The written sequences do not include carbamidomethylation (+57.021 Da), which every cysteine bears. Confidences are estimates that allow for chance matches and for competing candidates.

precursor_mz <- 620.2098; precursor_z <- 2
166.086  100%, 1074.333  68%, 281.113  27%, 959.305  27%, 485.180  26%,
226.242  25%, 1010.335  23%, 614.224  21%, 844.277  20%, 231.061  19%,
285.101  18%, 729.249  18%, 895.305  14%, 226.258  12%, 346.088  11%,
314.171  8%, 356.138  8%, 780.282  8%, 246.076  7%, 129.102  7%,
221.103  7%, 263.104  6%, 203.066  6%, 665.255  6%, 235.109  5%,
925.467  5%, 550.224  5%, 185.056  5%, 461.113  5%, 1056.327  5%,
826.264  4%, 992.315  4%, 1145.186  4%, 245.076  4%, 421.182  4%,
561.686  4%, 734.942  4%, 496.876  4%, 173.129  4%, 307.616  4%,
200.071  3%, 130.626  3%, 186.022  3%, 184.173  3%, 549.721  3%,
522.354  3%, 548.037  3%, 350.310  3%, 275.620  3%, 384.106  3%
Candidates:
1. HM(+15.99)AEEDDDDF | 0.99
Chemical formula: C49H66N12O24S
Theoretical neutral mass: 1238.4034 Da
Precursor mass error: +1.4 ppm
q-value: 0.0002
Observed mass: 1238.405 Da
Residues whose order the peaks leave open: H1-M2
What each peak is:
y1	166.086
y2	281.113
b2	285.101
b3	356.138
b4	485.180
b5	614.224
b5^2	307.616
b6	729.249
b7	844.277
b8	959.305
b9	1074.333
y2-H2O	263.104
b2-CH4SO	221.103
b4-CH4SO	421.182
b5-CH4SO	550.224
b6-CH4SO	665.255
b7-CH4SO	780.282
b7-H2O	826.264
b8-CH4SO	895.305
b9-CH4SO	1010.335
b9-H2O	1056.327
internal DD-CO	203.066
internal DD	231.061
internal ED	245.076
internal DDD	346.088
internal DDDD	461.113

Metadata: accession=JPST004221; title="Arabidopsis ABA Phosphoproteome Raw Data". Sample origin: Arabidopsis thaliana. Sample conditions: strain: Col-0; genotype: wild type; material: root; treatment: abscisic acid (ABA); dose: 50 µM; time: 0 min; extract: phosphopeptide enrichment (HAMMOC). Peptides were produced with trypsin as the protease. Fragment spectra were generated by HCD and measured on Q Exactive.